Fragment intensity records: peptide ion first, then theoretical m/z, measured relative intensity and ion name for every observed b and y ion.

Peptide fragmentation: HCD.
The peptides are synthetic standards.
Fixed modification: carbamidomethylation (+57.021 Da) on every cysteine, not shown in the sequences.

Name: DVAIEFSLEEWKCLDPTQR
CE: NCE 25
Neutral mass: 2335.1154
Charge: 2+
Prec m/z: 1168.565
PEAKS
286.1397 15.4 [b_3]
501.2780 100.0 [y_4]
889.4196 23.1 [y_7]
904.9354 7.7 [y_14 2+]
969.4567 7.7 [y_15 2+]
1017.5146 7.7 [y_8]
1203.5939 15.4 [y_9]
1332.6365 7.7 [y_10]
1461.6791 7.7 [y_11]
1835.8521 38.5 [b_15]
END

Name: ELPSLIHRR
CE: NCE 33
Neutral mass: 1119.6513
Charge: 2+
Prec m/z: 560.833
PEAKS
175.1190 28.3 [y_1]
243.1339 5.0 [b_2]
331.2201 3.3 [y_2]
347.7272 3.3 [y_5 2+]
439.7696 100.0 [y_7 2+]
468.2790 6.7 [y_3]
496.3116 41.7 [y_8 2+]
581.3630 3.3 [y_4]
781.4791 5.0 [y_6]
878.5319 18.3 [y_7]
946.5469 8.3 [b_8]
END

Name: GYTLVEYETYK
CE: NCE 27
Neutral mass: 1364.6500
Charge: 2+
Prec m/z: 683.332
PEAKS
147.1128 5.0 [y_1]
221.0921 29.0 [b_2]
310.1761 9.0 [y_2]
322.1397 52.0 [b_3]
411.2238 15.0 [y_3]
435.2238 13.0 [b_4]
466.2240 3.0 [y_7 2+]
522.7661 2.0 [y_8 2+]
534.2922 5.0 [b_5]
540.2664 10.0 [y_4]
573.2899 3.0 [y_9 2+]
663.3348 2.0 [b_6]
703.3297 30.0 [y_5]
832.3723 76.0 [y_6]
931.4407 100.0 [y_7]
1044.5248 32.0 [y_8]
1145.5725 23.0 [y_9]
END

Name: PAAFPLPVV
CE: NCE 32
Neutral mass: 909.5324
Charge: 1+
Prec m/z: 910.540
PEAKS
169.0972 9.0 [b_2]
217.1547 2.0 [y_2]
240.1343 47.0 [b_3]
314.2074 100.0 [y_3]
387.2027 47.0 [b_4]
427.2915 6.0 [y_4]
484.2554 39.0 [b_5]
524.3442 39.0 [y_5]
597.3395 43.0 [b_6]
671.4127 10.0 [y_6]
694.3923 5.0 [b_7]
793.4607 7.0 [b_8]
END

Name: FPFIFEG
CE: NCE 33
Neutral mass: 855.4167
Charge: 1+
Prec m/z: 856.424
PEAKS
205.0819 3.0 [y_2]
245.1284 100.0 [b_2]
352.1503 6.0 [y_3]
392.1969 89.0 [b_3]
505.2809 40.0 [b_4]
652.3494 8.0 [b_5]
709.3555 5.0 [y_6]
781.3920 5.0 [b_6]
END

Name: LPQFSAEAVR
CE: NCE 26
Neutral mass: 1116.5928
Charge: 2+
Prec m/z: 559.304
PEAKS
175.1190 2.0 [y_1]
211.1441 7.0 [b_2]
339.2027 4.0 [b_3]
345.2245 4.0 [y_3]
454.2352 4.0 [y_8 2+]
474.2671 4.0 [y_4]
486.2711 3.0 [b_4]
502.7616 100.0 [y_9 2+]
545.3042 5.0 [y_5]
573.3031 1.0 [b_5]
632.3362 15.0 [y_6]
779.4046 25.0 [y_7]
907.4632 20.0 [y_8]
1004.5160 3.0 [y_9]
END

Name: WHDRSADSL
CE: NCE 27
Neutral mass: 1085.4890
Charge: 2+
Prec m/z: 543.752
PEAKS
110.0706 4.0 [Imm-H]
132.1019 10.0 [y_1]
219.1339 16.0 [y_2]
324.1455 38.0 [b_2]
377.1750 4.0 [b_6 2+]
434.6884 36.0 [b_7 2+]
439.1725 4.0 [b_3]
450.7121 100.0 [y_8 2+]
478.2045 50.0 [b_8 2+]
595.2736 2.0 [b_4]
648.3311 10.0 [y_6]
682.3056 6.0 [b_5]
753.3427 6.0 [b_6]
763.3581 68.0 [y_7]
868.3696 20.0 [b_7]
900.4170 30.0 [y_8]
955.4017 10.0 [b_8]
END